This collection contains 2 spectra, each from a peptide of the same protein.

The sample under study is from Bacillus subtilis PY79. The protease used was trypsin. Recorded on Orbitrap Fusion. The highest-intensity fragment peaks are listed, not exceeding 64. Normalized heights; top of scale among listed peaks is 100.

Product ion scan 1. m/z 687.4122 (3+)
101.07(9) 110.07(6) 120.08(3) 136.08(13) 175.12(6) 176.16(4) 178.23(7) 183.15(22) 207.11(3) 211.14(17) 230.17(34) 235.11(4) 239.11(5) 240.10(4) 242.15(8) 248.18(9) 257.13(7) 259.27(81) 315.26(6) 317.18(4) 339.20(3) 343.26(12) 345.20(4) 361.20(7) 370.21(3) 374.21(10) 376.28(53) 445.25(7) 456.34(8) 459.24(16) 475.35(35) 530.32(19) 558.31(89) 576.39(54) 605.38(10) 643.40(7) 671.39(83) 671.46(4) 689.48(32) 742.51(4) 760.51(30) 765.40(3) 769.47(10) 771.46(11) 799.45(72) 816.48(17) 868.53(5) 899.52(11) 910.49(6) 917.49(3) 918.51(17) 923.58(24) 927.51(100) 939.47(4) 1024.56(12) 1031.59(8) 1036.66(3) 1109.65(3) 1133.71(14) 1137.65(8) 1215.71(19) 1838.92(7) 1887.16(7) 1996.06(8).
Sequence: [TMT6plex]-N[Deamidated]GGVLQQPLYALTVK[TMT6plex] - 99%
Peak identities: b7 at 927.51, b4 at 558.31, b5 at 671.39, b6 at 799.45, y3 at 576.39, y1 at 376.28, y2 at 475.35, whole tag at 230.17, y4 at 689.48, y5 at 760.51, y6 at 923.58, internal PL-CO at 183.15, a4 at 530.32, internal PL at 211.14, b3 at 459.24, y8 at 1133.71, imm(Y) at 136.08, a7 at 899.52, a6 at 771.46, internal PLY at 374.21, imm(Q) at 101.07, b9 at 1137.65, internal LQ at 242.15, a5 at 643.40, internal QQ at 257.13, internal PLYA at 445.25, b7-NH3 at 910.49, internal YA at 235.11, b1 at 345.20, y4-H2O at 671.46, y5-H2O at 742.51, a9 at 1109.65, internal QPL at 339.20, internal YA-CO at 207.11, y7 at 1036.66, internal LQQ at 370.21

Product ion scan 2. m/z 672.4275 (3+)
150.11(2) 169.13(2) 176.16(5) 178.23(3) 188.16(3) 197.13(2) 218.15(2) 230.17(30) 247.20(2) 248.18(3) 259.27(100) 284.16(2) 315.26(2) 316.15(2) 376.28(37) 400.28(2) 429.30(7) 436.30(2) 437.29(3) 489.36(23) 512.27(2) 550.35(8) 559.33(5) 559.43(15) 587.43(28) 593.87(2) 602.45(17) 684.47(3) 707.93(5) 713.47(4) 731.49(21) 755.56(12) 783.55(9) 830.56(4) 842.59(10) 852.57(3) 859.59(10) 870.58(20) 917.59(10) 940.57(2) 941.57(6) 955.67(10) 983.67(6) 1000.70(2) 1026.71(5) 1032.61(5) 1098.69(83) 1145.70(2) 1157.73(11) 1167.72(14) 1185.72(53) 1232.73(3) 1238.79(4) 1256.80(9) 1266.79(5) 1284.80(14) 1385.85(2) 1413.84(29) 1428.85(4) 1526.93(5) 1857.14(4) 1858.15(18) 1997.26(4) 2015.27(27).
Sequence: [TMT6plex]-K[TMT6plex]PVSLDSVELIK[TMT6plex] - 99%
Peak identities: b6 at 1098.69, b7 at 1185.72, y1 at 376.28, whole tag at 230.17, b9 at 1413.84, b1 at 587.43, p at 2015.27, y2 at 489.36, y4 at 731.49, b4 at 870.58, y3 at 602.45, a1 at 559.43, b8 at 1284.80, b7-H2O at 1167.72, a3 at 755.56, a7 at 1157.73, y6 at 917.59, a5 at 955.67, a4 at 842.59, b3 at 783.55, a8 at 1256.80, b5 at 983.67, y7 at 1032.61, b10 at 1526.93, b8-H2O at 1266.79, y4-H2O at 713.47, y5 at 830.56, y11 at 1428.85, b4-H2O at 852.57, y9 at 1232.73, internal PVSLD at 512.27, internal SLD at 316.15, a9 at 1385.85, internal PV-CO at 169.13, y8 at 1145.70, internal PV at 197.13, internal PVS at 284.16

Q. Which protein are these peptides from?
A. General stress protein Ctc (ctc, P14194).

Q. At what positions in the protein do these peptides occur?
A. KPVSLDSVELIK (38-49), NGGVLQQPLYALTVK (116-130).

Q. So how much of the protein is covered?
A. Residues covered: 27; residues in the protein: 204; coverage: 13%.